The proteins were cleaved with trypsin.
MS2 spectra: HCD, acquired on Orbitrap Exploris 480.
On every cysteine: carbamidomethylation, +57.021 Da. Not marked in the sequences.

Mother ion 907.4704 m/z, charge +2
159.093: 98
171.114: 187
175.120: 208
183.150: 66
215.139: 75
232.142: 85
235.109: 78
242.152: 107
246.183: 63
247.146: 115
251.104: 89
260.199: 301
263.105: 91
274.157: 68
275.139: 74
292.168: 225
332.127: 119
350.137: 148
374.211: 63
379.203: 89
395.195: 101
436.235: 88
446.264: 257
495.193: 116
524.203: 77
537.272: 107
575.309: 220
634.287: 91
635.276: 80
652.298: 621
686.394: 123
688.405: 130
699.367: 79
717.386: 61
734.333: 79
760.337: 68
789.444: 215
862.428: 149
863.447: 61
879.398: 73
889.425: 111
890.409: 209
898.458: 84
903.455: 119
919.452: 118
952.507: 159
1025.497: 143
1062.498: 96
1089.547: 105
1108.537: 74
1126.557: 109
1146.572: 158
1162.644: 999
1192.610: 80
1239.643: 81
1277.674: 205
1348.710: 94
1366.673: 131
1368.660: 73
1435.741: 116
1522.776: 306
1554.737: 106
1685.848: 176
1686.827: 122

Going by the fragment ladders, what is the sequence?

The precursor sits at m/z 907.4704 with charge 2+, so the neutral mass is 1812.926 Da.

Here is the y series, read from the C-terminus and starting from water plus a proton (19.018):
y2 260.199: +241.181 = a gap, perhaps K + L/I
y(n) 446.264: +186.065 = a gap, perhaps W, or A + D, or E + G
y(n) 575.309: +129.045 = E
y(n) 789.444: +214.135 = a gap, perhaps L/I + T
y(n) 952.507: +163.063 = Y
y(n) 1162.644: +210.137 = a gap, perhaps L/I + P
y(n) 1277.674: +115.030 = D
y(n) 1348.710: +71.036 = A
y(n) 1435.741: +87.031 = S
y(n) 1522.776: +87.035 = S
y(n) 1685.848: +163.072 = Y
The last y ion falls 128.09 short of MH+, which corresponds to K

Start at 1.007 (a proton) and follow the b series from the N-terminus:
b2 292.168: +291.161 = a gap, perhaps K + Y
b3 379.203: +87.035 = S
b5 537.272: +158.069 = a gap, perhaps A + S, or G + T
b6 652.298: +115.026 = D
b8 862.428: +210.130 = a gap, perhaps L/I + P
b9 1025.497: +163.069 = Y
b10 1126.557: +101.060 = T
b11 1239.643: +113.086 = L/I
b(n) 1554.737: +315.094 = an open gap
Difference between MH+ less water and the last b ion: 241.19 = a gap, perhaps K + L/I

Partial sequence: KYSSAD[gap 210.130]YTLE[gap 186.065][gap 241.181]. Mass does not tell L from I, so L stands for either.

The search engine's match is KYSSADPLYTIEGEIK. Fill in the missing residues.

PL weighs 210.137, for the gap of 210.130.
GE weighs 186.064, for the gap of 186.065.
IK weighs 241.179, for the gap of 241.181.
Total: 1812.915 Da calculated, 1812.926 Da from the precursor.

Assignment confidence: 0.99
Assignments: 260.199 y(2), 446.264 y(4), 575.309 y(5), 789.444 y(7), 952.507 y(8), 1162.644 y(10), 1277.674 y(11), 1348.710 y(12), 1435.741 y(13), 1522.776 y(14), 1685.848 y(15), 292.168 b(2), 379.203 b(3), 537.272 b(5), 652.298 b(6), 862.428 b(8), 1025.497 b(9), 1126.557 b(10), 1239.643 b(11), 1554.737 b(14), 274.157 b(2)-H2O, 275.139 b(2)-NH3, 634.287 b(6)-H2O, 635.276 b(6)-NH3, 1108.537 b(10)-H2O, 898.458 precursor-H2O++, 215.139 internal TI, 251.104 internal YS, 374.211 internal PLY, 717.386 internal PLYTIE